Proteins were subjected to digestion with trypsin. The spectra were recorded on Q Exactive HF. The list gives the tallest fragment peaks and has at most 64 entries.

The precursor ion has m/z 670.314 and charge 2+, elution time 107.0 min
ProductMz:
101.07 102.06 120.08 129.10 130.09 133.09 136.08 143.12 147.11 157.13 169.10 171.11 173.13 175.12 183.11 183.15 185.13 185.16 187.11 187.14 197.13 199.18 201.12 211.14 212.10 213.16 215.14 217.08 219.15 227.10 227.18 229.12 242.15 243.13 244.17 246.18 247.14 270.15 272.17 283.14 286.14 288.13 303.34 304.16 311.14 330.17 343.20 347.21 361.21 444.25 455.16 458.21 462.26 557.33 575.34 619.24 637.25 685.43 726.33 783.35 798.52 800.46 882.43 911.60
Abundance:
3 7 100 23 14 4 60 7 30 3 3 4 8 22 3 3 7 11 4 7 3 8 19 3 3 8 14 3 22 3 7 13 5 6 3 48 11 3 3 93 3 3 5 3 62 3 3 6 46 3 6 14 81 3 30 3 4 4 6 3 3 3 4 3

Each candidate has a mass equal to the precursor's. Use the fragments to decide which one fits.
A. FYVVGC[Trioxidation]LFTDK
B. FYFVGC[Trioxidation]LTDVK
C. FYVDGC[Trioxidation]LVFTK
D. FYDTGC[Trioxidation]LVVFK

FYFVGC[Trioxidation]LTDVK, option B.

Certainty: 90%
Peak labels: 120.08: imm. F, 129.10: y1-H2O, 130.09: y1-NH3, 136.08: imm. Y, 147.11: y1, 187.14: int. LT-CO, 197.13: int. LT-H2O, 215.14: int. LT, 217.08: int. TD, 219.15: int. FV-CO, 246.18: y2, 247.14: int. FV, 283.14: a2, 304.16: int. FVG, 311.14: b2, 330.17: int. LTD, 343.20: y3-H2O, 361.21: y3, 444.25: y4-H2O, 455.16: int. FVGC[Trioxidation], 458.21: b3, 462.26: y4, 557.33: y5-H2O, 575.34: y5, 726.33: y6, 783.35: y7, 882.43: y8